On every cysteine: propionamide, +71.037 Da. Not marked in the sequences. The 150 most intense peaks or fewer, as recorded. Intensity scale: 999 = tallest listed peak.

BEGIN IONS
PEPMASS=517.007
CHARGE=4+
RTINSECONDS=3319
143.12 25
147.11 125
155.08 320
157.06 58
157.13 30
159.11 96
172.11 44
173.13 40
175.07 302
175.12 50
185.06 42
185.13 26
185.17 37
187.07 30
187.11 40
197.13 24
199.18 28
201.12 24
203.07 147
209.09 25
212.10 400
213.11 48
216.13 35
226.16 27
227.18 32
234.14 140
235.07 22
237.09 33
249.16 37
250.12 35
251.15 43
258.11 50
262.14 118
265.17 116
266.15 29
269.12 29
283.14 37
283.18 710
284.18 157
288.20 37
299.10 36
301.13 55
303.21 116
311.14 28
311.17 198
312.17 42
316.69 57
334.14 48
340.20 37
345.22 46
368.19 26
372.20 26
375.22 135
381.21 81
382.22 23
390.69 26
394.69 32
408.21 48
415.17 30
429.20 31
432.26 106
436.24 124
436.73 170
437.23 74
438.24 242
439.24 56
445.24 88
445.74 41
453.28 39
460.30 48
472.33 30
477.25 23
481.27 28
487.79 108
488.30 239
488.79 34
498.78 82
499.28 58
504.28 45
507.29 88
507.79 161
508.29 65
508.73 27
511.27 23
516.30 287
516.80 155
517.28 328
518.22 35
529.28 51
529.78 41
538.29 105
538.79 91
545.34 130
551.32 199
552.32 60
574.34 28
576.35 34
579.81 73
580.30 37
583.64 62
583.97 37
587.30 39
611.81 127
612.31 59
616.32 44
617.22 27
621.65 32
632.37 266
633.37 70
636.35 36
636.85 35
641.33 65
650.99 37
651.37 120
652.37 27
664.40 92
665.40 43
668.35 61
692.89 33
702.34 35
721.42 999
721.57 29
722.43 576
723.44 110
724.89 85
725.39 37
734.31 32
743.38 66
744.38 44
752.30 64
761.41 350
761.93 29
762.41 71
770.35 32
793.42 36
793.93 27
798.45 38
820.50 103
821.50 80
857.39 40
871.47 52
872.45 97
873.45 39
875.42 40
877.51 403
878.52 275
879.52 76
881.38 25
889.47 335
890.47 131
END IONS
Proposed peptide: DSNYHLLM(ox)SVQESLERK - almost certain, 99%
Modifications: oxidation on M8; Elemental formula: C87H141N25O31S; Theoretical neutral mass: 2063.9946 Da; Intensity explained: 30%; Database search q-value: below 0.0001; From protein: Glutamate dehydrogenase 1, mitochondrial (GLUD1, P00366); Taxon: Bos taurus; Order not fixed by the main ion series: D1-S2, S9-V10
Identified fragments: 147.11: y1, 175.07: a2, 185.06: b2-H2O, 203.07: b2, 299.10: b3-H2O, 303.21: y2, 316.69: y5²⁺, 334.14: internal M(ox)SV, 381.21: y6²⁺, 408.21: y10³⁺, 415.17: internal NYH, 432.26: y3, 436.24: y7-H2O²⁺, 436.73: y7-NH3²⁺, 437.23: y7-NH3²⁺ iso1, 445.24: y7²⁺, 445.74: y7²⁺ iso1, 511.27: internal HLLM(ox), 529.28: y13³⁺, 538.29: y9²⁺, 538.79: y9²⁺ iso1, 545.34: y4, 579.81: y10-CH4SO²⁺, 583.64: y14³⁺, 583.97: y14³⁺ iso1, 611.81: y10²⁺, 612.31: y10²⁺ iso1, 621.65: y15³⁺, 632.37: y5, 633.37: y5 iso1, 636.35: y11-CH4SO²⁺, 636.85: y11-CH4SO²⁺ iso1, 668.35: y11²⁺, 692.89: y12-CH4SO²⁺, 724.89: y12²⁺, 725.39: y12²⁺ iso1, 761.41: y6, 762.41: y6 iso1, 793.42: y13²⁺, 871.47: y7-H2O, 872.45: y7-NH3, 873.45: y7-NH3 iso1, 889.47: y7, 890.47: y7 iso1
Further peaks fit a co-eluting peptide: GPGVGLLGFSK/2 at m/z 516.30, with 155.08: b2, 212.10: b3, 234.14: y2, 311.17: b4, 368.19: b5, 438.24: y4, 551.32: y5, 664.40: y6, 721.42: y7, 798.45: b9, 820.50: y8, 877.51: y9

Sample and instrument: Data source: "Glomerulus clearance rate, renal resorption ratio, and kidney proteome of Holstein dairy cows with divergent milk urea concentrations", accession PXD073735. The sample was taken from Bos taurus. The sample: strain: German Holstein; material: kidney cortex and medulla; medium: total mixed ration, 15% crude protein. Proteolysis: trypsin. The peptides were measured on Q Exactive HF.